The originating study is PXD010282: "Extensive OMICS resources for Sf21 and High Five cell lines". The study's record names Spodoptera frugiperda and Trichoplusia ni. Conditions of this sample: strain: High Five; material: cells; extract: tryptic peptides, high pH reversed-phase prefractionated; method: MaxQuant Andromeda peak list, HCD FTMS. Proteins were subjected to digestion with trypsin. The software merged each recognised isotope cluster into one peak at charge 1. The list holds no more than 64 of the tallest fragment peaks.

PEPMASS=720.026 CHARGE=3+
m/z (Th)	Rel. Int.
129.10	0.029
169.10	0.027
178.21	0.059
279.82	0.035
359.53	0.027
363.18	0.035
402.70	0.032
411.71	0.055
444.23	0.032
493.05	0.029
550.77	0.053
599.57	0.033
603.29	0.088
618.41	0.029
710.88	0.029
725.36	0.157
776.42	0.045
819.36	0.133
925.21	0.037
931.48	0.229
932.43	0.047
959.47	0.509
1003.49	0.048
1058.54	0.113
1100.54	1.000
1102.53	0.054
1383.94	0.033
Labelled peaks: 169.10 is int(PA), 363.18 is b7++, 402.70 is b8-H2O++, 411.71 is b8++, 550.77 is y10++, 603.29 is y5, 725.36 is b7, 819.36 is y7, 931.48 is a9, 932.43 is y8, 959.47 is b9, 1003.49 is y9, 1058.54 is b10, 1100.54 is y10
Ranked matches:
  TPRPN[+0.9840]ASPHVPAITDGQENR (prob. 80%)
  other (prob. 20%)
Neutral mass: 2157.056 Da